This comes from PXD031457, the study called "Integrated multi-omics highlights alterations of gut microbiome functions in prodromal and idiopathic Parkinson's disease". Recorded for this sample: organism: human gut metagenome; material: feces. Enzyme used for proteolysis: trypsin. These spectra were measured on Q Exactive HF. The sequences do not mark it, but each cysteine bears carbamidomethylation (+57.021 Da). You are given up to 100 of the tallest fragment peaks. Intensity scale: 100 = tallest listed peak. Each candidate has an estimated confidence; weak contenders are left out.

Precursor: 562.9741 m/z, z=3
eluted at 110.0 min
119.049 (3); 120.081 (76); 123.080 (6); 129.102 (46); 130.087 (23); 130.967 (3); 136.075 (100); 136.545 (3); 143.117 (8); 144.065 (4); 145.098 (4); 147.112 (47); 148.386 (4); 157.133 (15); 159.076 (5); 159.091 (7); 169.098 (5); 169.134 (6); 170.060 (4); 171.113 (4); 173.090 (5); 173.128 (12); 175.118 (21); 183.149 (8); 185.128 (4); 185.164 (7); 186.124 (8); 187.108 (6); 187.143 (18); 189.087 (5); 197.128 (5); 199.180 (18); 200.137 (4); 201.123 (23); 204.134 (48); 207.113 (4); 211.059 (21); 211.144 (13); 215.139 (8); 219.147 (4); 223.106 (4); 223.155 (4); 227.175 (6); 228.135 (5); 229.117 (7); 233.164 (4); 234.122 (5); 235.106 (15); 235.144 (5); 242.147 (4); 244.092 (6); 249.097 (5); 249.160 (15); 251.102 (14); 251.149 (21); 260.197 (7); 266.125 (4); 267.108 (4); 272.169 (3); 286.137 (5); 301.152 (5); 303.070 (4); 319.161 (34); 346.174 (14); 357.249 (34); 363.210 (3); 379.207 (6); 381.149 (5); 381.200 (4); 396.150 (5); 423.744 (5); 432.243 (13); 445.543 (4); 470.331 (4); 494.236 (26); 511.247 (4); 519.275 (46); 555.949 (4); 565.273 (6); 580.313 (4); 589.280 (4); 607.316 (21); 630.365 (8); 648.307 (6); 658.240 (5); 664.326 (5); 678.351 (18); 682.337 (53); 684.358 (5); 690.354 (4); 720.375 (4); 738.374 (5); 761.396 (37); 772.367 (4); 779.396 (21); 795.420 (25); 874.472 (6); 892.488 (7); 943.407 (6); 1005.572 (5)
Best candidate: LHQDLATLLYSIDGK
Confidence: confident, 99%
Could also be: n/a
Mods: none; Elemental formula: C76H123N19O24; Matched intensity: 64%; Bonds covered: 13 of 14; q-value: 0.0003
Fragment annotation: 147.11 [y1]; 204.13 [y2]; 319.16 [y3]; 432.24 [y4]; 519.28 [y5]; 682.34 [y6]; 795.42 [y7]; 251.15 [b2]; 379.21 [b3]; 494.24 [b4]; 607.32 [b5]; 678.35 [b6]; 779.40 [b7]; 892.49 [b8]; 1005.57 [b9]; 129.10 [y1-H2O]; 130.09 [y1-NH3]; 186.12 [y2-H2O]; 187.11 [y2-NH3]; 301.15 [y3-H2O]; 664.33 [y6-H2O]; 761.40 [b7-H2O]; 381.20 [b7-H2O²⁺]; 874.47 [b8-H2O]; 223.16 [a2]; 145.10 [AT-CO internal]; 157.13 [LA-CO internal]; 173.09 [AT internal]; 173.13 [SI-CO internal]; 185.13 [LA internal]; 187.14 [TL-CO internal]; 197.13 [TL-H2O internal]; 199.18 [LL-CO internal]; 201.12 [SI internal]; 215.14 [TL internal]; 223.11 [YS-CO internal]; 227.18 [LL internal]; 229.12 [DL internal]; 244.09 [QD internal]; 251.10 [YS internal]; 266.13 [HQ internal]; 286.14 [IDG internal]; 381.15 [HQD internal]; 136.08 [imm. Y]